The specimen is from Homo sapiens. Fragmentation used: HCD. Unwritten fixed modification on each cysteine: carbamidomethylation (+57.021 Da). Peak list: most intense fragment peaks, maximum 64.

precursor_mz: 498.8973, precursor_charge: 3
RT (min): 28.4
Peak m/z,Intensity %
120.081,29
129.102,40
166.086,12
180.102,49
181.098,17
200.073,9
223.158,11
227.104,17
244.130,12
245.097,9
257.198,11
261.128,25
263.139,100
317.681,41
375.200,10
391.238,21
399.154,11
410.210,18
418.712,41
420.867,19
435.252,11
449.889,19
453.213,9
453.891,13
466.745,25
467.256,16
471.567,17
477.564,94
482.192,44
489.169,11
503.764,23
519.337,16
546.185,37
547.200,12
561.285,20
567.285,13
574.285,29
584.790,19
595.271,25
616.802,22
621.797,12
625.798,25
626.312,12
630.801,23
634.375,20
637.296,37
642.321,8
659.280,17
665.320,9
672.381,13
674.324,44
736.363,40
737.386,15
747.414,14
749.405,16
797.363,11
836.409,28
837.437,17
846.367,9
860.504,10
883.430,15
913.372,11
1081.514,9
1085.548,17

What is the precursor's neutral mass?
That works out to 1493.670 Da: (m/z − 1.00728) × 3.

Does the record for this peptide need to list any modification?
Yes. On the peptide: oxidation on M1.

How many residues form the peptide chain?
Length: 13 residues.

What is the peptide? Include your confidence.
M[+15.9949]PEDGLSDDKKPF (99%)

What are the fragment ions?
y1+: 166.086
y2+: 263.139
y3+: 391.238
y4+: 519.337
y5++: 317.681
y6++: 375.200
y7+: 836.409
y7++: 418.712
y9++: 503.764
y10++: 561.285
y11++: 625.798
y12++: 674.324
y12+++: 449.889
b2+: 245.097
b4+: 489.169
b5+: 546.185
b6+: 659.280
y8-NH3++: 466.745
y11-H2O++: 616.802
y12-H2O++: 665.320
b2-CH4SO+: 181.098
b5-CH4SO+: 482.192
b6-CH4SO+: 595.271
precursor-CH4SO+++: 477.564
int. PEDG: 399.154
Imm-F: 120.081